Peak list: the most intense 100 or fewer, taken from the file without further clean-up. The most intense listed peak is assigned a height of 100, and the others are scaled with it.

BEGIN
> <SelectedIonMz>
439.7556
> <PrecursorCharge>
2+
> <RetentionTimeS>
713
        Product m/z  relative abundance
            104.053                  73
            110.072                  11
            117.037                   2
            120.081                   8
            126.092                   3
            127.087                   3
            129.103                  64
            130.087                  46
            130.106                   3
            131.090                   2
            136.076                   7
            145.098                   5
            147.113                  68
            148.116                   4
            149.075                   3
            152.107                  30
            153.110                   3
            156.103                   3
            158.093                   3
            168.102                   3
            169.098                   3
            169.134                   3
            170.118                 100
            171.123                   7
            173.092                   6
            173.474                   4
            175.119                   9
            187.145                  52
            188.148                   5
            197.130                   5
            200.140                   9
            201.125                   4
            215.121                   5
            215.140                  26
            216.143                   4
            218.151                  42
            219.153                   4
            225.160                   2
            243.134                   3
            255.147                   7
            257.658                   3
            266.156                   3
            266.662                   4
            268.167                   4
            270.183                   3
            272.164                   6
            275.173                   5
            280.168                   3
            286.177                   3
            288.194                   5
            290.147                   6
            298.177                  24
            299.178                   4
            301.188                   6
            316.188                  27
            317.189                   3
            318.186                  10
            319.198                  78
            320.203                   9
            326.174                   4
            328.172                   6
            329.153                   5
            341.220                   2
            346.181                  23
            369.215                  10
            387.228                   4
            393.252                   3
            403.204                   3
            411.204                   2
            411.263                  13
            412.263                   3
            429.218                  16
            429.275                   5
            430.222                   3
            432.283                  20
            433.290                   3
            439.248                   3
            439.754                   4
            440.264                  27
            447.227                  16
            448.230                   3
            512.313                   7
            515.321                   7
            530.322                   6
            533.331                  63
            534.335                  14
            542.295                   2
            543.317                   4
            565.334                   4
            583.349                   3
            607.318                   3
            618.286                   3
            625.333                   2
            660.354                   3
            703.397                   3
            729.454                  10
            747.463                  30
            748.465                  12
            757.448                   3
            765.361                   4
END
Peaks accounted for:
m/z 147.113: y1 +K
m/z 218.151: y2 +A
m/z 319.198: y3 +T
m/z 432.283: y4 +I
m/z 533.331: y5 +T
m/z 747.463: y6 +K(+86.04)
m/z 346.181: b2 +MK(+86.04)
m/z 447.227: b3 +T
m/z 129.103: y1-H2O
m/z 130.087: y1-NH3
m/z 200.140: y2-H2O
m/z 201.125: y2-NH3
m/z 301.188: y3-H2O
m/z 515.321: y5-H2O
m/z 729.454: y6-H2O
m/z 328.172: b2-H2O
m/z 329.153: b2-NH3
m/z 429.218: b3-H2O
m/z 318.186: a2
m/z 439.754: p++
m/z 145.098: internal-TA-CO
m/z 173.092: internal-TA
m/z 187.145: internal-TI-CO
m/z 197.130: internal-TI-H2O
m/z 215.140: internal-TI
m/z 268.167: internal-ITA-H2O
m/z 286.177: internal-ITA
m/z 288.194: internal-K(+86.04)T-CO
m/z 298.177: internal-K(+86.04)T-H2O
m/z 316.188: internal-K(+86.04)T
m/z 387.228: internal-TITA
m/z 411.263: internal-K(+86.04)TI-H2O
m/z 429.275: internal-K(+86.04)TI
m/z 530.322: internal-K(+86.04)TIT
m/z 104.053: imm M
m/z 130.106: y1-H2O M+1
m/z 131.090: y1-NH3 M+1
m/z 148.116: y1 M+1
m/z 188.148: internal-TI-CO M+1
m/z 216.143: internal-TI M+1
m/z 219.153: y2 M+1
m/z 299.178: internal-K(+86.04)T-H2O M+1
m/z 317.189: internal-K(+86.04)T M+1
m/z 320.203: y3 M+1
m/z 412.263: internal-K(+86.04)TI-H2O M+1
m/z 430.222: b3-H2O M+1
m/z 433.290: y4 M+1
m/z 448.230: b3 M+1
m/z 534.335: y5 M+1
m/z 748.465: y6 M+1
Best candidate: MK(+86.04)TITAK - 0.90
PTMs: hydroxyisobutyrylation on K2; Theoretical neutral mass: 877.4943 Da; Share of listed intensity explained: 71%; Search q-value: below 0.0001; Observed mass: 877.497 Da; Residues the ladder does not order: none

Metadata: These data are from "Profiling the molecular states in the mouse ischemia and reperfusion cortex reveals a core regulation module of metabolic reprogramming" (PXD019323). The biological source of the sample is Mus musculus. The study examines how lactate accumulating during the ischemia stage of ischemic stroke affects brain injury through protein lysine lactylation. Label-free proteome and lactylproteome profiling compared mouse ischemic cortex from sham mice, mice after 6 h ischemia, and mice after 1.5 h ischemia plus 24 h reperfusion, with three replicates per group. The sample was digested using trypsin. MS2 spectra: HCD, acquired on Q Exactive Plus.